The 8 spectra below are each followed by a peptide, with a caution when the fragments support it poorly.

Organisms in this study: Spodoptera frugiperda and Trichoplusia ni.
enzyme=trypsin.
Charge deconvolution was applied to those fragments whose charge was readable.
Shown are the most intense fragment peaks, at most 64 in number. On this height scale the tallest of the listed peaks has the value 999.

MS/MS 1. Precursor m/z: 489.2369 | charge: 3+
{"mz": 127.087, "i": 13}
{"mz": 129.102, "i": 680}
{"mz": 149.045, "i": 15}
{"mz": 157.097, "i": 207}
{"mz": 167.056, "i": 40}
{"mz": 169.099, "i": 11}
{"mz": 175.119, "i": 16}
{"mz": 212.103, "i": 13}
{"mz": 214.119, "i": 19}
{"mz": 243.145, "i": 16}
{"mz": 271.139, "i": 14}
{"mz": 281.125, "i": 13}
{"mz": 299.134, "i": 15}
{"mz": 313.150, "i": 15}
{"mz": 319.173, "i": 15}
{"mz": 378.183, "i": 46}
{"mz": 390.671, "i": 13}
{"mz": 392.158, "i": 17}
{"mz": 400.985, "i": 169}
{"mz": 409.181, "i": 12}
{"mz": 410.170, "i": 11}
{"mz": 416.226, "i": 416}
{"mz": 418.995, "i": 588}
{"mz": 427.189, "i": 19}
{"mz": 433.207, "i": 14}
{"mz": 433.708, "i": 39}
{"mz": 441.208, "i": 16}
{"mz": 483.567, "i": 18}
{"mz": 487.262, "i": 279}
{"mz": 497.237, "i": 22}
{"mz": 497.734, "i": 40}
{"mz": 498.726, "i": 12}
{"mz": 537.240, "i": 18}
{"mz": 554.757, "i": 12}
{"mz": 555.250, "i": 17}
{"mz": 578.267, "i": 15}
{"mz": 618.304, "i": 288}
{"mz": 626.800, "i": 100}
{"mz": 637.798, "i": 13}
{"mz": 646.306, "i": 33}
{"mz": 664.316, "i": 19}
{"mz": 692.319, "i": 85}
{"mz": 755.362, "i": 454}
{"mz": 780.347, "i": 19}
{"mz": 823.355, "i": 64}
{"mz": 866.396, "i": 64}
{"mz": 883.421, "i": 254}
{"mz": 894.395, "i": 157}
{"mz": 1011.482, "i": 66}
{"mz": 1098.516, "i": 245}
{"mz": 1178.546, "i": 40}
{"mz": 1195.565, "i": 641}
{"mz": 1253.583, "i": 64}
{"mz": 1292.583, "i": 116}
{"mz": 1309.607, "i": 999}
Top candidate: GVGGPSQQHMAPGSR
How sure: 99%
Close rivals: nothing close
Peak annotations: 1309.61 y13 | 129.10 a2 | 1195.57 y11 | 755.36 y7 | 416.23 y4 | 618.30 y6 | 487.26 y5 | 883.42 y8 | 1098.52 y10 | 157.10 b2 | 1292.58 y13-NH3 | 626.80 y12++ | 1011.48 y9 | 866.40 y8-NH3 | 378.18 y7++ | 497.73 y9-NH3++ | 1178.55 y11-NH3 | 497.24 y9-H2O++ | 214.12 b3 | 483.57 prec-NH3+++ | 243.15 a4 | 441.21 int(PSQQ) | 175.12 y1 | 313.15 int(PSQ) | 299.13 int(GGPS) | 319.17 y3 | 578.27 int(PSQQH) | 271.14 b4 | 433.21 y8-H2O++ | 212.10 int(GGP) | 169.10 int(AP)

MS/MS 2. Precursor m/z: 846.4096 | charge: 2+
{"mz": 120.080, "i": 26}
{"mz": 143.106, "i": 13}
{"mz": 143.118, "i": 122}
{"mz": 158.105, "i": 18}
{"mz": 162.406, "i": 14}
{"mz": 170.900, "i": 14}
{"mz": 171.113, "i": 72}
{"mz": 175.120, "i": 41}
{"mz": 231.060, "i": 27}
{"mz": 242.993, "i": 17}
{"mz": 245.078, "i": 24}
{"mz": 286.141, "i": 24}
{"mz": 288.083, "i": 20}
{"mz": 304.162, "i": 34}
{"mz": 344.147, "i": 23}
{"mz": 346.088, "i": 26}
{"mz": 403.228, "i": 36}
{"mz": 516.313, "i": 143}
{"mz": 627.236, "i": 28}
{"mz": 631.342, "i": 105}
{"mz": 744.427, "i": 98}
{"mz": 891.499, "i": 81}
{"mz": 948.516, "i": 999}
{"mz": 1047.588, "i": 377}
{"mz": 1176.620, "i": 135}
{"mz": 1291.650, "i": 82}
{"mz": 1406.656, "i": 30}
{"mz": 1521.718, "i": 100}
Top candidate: GLDDDEVGFLDLVER
How sure: 99%
Close rivals: nothing close
Peak annotations: 948.52 y8 | 1047.59 y9 | 516.31 y4 | 1176.62 y10 | 143.12 a2 | 631.34 y5 | 1521.72 y13 | 744.43 y6 | 1291.65 y11 | 891.50 y7 | 171.11 b2 | 175.12 y1 | 403.23 y3 | 304.16 y2 | 1406.66 y12 | 627.24 b6-H2O | 231.06 int(DD) | 120.08 imm(F) | 346.09 int(DDD) | 286.14 b3 | 245.08 int(DE) | 344.15 int(LDD)

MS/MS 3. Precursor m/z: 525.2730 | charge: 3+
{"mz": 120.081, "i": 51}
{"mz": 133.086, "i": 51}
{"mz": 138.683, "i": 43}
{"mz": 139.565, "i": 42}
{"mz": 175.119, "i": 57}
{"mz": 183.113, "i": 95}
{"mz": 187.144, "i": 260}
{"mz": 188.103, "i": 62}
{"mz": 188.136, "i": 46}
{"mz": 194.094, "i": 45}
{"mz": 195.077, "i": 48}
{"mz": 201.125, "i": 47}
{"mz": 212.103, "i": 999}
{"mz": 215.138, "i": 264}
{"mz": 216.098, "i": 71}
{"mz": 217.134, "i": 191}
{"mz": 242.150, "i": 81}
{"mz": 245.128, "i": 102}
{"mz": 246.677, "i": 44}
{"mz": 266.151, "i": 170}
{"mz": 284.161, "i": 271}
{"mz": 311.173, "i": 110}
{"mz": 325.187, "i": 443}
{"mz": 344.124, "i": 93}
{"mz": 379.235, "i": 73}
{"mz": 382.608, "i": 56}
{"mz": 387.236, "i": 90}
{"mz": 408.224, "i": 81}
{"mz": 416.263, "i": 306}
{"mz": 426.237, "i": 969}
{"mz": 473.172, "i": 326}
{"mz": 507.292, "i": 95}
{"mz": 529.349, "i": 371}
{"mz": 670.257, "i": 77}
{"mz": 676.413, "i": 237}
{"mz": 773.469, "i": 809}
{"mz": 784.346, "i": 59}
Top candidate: NTPMDEIPFLAVAR
How sure: 90%
Close rivals: nothing close
Peak annotations: 773.47 y7 | 529.35 y5 | 473.17 int(PMDE) | 416.26 y4 | 676.41 y6 | 387.24 y7++ | 242.15 int(AVA) | 670.26 b6-H2O | 216.10 b2 | 188.10 a2 | 175.12 y1 | 120.08 imm(F)

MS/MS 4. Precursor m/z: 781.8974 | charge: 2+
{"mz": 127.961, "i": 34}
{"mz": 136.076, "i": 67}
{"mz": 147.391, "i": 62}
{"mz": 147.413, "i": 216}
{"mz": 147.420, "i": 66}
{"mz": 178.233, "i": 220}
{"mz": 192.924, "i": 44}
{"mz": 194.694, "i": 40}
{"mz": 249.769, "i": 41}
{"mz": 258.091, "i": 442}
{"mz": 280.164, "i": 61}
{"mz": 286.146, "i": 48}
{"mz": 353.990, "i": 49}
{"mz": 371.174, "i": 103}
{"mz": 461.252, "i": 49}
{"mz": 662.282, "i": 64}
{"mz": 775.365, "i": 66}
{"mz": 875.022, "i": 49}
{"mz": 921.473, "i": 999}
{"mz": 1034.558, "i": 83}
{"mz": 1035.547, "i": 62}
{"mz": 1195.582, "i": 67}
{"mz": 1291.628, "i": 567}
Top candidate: TGIPC(+57.02)LPGNTEYIK
How sure: 60%
Close rivals: something else, 40%
Peak annotations: 921.47 y8 | 1291.63 y11 | 258.09 int(PC(+57.02)) | 371.17 int(IPC(+57.02)) | 1034.56 y9 | 136.08 imm(Y) | 662.28 int(PGNTEY)

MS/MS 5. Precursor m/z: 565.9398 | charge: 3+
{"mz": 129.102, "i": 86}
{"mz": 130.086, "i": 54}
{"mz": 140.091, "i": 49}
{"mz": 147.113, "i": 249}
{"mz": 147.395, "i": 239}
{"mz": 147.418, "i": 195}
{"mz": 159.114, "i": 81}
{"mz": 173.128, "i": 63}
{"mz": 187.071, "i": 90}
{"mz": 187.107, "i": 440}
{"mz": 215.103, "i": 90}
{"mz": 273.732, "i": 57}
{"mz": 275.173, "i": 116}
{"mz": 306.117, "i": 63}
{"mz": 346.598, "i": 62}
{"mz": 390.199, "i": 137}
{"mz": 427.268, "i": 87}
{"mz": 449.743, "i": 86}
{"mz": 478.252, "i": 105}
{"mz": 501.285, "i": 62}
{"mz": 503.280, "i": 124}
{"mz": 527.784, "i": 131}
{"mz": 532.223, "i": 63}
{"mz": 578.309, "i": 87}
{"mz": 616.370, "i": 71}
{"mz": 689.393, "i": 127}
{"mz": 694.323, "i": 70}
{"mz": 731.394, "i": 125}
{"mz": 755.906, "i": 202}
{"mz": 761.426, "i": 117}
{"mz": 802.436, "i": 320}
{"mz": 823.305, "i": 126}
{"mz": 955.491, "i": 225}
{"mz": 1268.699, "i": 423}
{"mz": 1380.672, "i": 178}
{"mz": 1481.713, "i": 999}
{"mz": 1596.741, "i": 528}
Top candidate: VDREM(+15.99)ALC(+57.02)ESTLQK
How sure: 90%
Close rivals: nothing close
Peak annotations: 1481.71 y12 | 1596.74 y13 | 187.11 a2 | 147.11 y1 | 275.17 y2 | 215.10 b2 | 129.10 y1-H2O | 130.09 y1-NH3

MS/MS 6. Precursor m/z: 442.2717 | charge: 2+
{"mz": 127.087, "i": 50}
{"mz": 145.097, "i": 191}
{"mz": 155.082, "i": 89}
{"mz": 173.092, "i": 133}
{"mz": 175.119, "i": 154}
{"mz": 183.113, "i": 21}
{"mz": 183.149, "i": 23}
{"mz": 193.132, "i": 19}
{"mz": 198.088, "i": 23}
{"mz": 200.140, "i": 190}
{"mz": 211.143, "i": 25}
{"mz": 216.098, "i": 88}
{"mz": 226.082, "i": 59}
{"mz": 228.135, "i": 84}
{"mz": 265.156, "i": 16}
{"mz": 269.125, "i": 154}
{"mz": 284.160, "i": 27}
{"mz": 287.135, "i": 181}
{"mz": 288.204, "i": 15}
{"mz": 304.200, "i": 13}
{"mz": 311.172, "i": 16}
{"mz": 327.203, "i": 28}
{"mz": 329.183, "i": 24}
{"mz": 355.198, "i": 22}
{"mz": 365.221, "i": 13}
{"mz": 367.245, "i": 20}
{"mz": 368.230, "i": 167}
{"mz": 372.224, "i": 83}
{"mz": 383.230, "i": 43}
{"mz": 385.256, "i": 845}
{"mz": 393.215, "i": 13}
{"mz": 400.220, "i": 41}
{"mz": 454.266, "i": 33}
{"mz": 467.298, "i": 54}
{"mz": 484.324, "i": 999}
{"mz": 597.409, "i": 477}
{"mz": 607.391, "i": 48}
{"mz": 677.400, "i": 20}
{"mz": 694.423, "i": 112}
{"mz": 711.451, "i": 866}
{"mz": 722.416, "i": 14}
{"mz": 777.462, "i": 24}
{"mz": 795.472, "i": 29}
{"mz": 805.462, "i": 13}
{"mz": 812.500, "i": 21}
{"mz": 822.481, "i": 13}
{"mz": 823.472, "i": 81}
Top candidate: ATNIVPIR
How sure: 99%
Close rivals: nothing close
Peak annotations: 484.32 y4 | 711.45 y6 | 385.26 y3 | 597.41 y5 | 145.10 a2 | 200.14 int(NI-CO) | 287.14 b3 | 368.23 y3-NH3 | 269.13 b3-H2O | 175.12 y1 | 173.09 b2 | 694.42 y6-NH3 | 155.08 b2-H2O | 216.10 int(TN) | 228.14 int(NI) | 372.22 a4 | 467.30 y4-NH3 | 400.22 b4 | 795.47 y7-NH3 | 327.20 int(NIV) | 211.14 int(PI) | 329.18 int(TNI) | 183.15 int(PI-CO) | 198.09 int(TN-H2O) | 812.50 y7 | 367.25 y3-H2O | 311.17 int(TNI-H2O) | 288.20 y2

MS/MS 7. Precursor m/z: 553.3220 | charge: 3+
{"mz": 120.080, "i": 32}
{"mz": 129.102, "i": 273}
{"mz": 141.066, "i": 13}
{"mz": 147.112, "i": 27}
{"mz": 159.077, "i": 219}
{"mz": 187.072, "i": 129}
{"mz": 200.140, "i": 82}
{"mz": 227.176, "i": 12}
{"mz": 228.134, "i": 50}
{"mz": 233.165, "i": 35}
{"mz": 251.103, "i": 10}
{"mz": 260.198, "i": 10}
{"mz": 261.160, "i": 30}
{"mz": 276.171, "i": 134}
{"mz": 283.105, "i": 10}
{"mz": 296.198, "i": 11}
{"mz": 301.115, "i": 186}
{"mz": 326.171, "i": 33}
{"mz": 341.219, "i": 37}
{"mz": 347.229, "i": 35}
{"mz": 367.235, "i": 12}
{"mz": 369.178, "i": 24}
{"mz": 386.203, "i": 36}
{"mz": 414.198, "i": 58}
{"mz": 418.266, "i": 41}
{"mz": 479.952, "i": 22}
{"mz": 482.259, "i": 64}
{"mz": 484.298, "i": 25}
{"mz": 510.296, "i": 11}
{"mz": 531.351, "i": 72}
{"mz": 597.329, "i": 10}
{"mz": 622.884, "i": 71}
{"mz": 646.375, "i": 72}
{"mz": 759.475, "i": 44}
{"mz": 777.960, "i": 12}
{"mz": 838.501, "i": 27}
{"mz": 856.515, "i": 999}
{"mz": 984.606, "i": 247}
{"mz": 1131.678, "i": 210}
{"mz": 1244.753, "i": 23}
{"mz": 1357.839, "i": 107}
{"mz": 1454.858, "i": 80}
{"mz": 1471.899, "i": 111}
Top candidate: DANLIFKPLDLASLK
How sure: 99%
Close rivals: nothing close
Peak annotations: 856.52 y8 | 129.10 y1-H2O | 984.61 y9 | 159.08 a2 | 1131.68 y10 | 301.12 b3 | 276.17 int(FK) | 187.07 b2 | 1471.90 y13 | 1357.84 y12 | 200.14 int(NL-CO) | 1454.86 y13-NH3 | 646.38 y6 | 531.35 y5 | 622.88 y11++ | 414.20 b4 | 228.13 int(NL) | 418.27 y4 | 341.22 int(NLI) | 386.20 a4 | 233.17 int(IF-CO) | 347.23 y3 | 326.17 int(PLD) | 120.08 imm(F) | 261.16 int(IF) | 147.11 y1 | 838.50 y8-H2O | 484.30 y9-NH3++ | 1244.75 y11 | 227.18 int(LI) | 510.30 int(PLDLA) | 283.11 b3-H2O | 597.33 int(PLDLAS) | 260.20 y2

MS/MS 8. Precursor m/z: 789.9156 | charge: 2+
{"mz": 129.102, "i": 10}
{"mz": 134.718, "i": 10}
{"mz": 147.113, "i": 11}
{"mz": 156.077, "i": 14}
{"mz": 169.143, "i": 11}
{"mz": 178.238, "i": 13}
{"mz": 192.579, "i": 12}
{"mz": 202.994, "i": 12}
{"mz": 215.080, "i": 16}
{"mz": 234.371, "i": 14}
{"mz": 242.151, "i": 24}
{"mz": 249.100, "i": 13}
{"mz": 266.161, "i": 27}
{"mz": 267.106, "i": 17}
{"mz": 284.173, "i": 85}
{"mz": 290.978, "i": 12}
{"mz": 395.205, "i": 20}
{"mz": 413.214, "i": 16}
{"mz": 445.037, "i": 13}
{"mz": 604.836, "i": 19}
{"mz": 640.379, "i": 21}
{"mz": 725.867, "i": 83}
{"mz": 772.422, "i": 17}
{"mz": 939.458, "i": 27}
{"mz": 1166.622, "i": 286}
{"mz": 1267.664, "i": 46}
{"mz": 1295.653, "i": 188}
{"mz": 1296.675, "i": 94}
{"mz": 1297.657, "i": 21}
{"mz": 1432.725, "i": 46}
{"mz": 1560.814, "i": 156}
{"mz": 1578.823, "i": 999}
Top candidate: LQELRPLNSDEHK
How sure: 90%
Close rivals: nothing close
Peak annotations: 1578.82 prec | 1166.62 b10 | 1295.65 b11 | 284.17 y2 | 1432.73 b12 | 1267.66 a11 | 939.46 y8 | 266.16 y2-H2O | 242.15 b2 | 640.38 b5 | 395.21 y3-H2O | 413.21 y3 | 147.11 y1 | 129.10 y1-H2O